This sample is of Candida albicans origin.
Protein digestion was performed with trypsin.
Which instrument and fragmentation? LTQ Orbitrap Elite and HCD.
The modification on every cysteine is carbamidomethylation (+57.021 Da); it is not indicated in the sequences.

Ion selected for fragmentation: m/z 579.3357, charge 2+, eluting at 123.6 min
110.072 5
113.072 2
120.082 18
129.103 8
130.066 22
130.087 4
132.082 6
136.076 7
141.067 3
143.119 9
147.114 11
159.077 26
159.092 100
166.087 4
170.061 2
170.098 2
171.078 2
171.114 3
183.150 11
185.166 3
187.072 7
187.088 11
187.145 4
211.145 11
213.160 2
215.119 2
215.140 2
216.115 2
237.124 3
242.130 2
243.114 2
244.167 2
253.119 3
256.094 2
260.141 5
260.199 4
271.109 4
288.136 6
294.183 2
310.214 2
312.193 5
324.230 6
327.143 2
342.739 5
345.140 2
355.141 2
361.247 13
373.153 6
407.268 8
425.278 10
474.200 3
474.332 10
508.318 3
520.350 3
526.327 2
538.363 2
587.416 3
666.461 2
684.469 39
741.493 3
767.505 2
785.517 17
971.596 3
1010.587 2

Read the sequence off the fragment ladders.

For precursor m/z 579.3357 and charge 2+: neutral mass 1156.657 Da.

The y-ion series, read from the C-terminus, with a start of 19.018 (water plus a proton):
y1 147.114: +128.096 = K
y2 260.199: +113.085 = L/I
y3 361.247: +101.048 = T
y4 474.332: +113.085 = L/I
y5 587.416: +113.084 = L/I
y6 684.469: +97.053 = P
y7 785.517: +101.048 = T
y8 971.596: +186.079 = W
Delta mass, final y ion to intact peptide (MH+): 186.07 = a gap, perhaps W, or A + D, or E + G

The b series is read from the N-terminus and starts from a proton (1.007):
b(n) 187.072: +186.065 = a gap, perhaps W, or A + D, or E + G
b(n) 373.153: +186.081 = W
b(n) 474.200: +101.047 = T

Together the steps give [186.065 Da]WTPLLTLK, with each open stretch written as its mass. Each L may be isoleucine.

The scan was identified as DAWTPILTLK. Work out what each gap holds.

- DA: calculated 186.064, observed 186.065
Whole peptide: calculated 1156.649 Da, measured 1156.657.

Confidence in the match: 99%
Ions assigned: 147.114 = y1; 260.199 = y2; 361.247 = y3; 474.332 = y4; 587.416 = y5; 684.469 = y6; 342.739 = y6^2; 785.517 = y7; 971.596 = y8; 187.072 = b2; 373.153 = b3; 474.200 = b4; 129.103 = y1-H2O; 130.087 = y1-NH3; 666.461 = y6-H2O; 767.505 = y7-H2O; 355.141 = b3-H2O; 159.077 = a2; 183.150 = PI-CO internal; 187.145 = LT-CO internal; 211.145 = PI internal; 215.140 = LT internal; 260.141 = WT-CO internal; 288.136 = WT internal; 294.183 = TPI-H2O internal; 312.193 = TPI internal; 324.230 = PIL internal; 425.278 = TPIL internal; 538.363 = PILTL internal; 159.092 = immonium W